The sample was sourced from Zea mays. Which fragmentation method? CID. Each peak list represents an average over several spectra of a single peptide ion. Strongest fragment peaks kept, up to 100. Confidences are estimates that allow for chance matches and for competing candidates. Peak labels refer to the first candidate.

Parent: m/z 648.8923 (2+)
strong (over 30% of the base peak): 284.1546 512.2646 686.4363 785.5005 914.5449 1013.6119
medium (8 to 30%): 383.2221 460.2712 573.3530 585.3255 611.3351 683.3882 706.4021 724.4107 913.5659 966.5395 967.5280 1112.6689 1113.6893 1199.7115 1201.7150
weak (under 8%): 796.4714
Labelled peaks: 460.27 y4, 573.35 y5, 686.44 y6, 785.50 y7, 914.54 y8, 1013.61 y9, 1112.67 y10, 1199.71 y11, 284.15 b3, 383.22 b4, 512.26 b5, 611.34 b6, 724.41 b7, 966.54 b9, 706.40 b7-18, 967.53 b9 13C, 1113.69 y10 13C
Top hit: PSVVEVLLEIAK
Est. probability: 99%
Alternative assignments: none close
Mods: none; Theoretical neutral mass: 1295.7701 Da; Explained intensity: 90%; Residues whose order the peaks leave open: I10-K12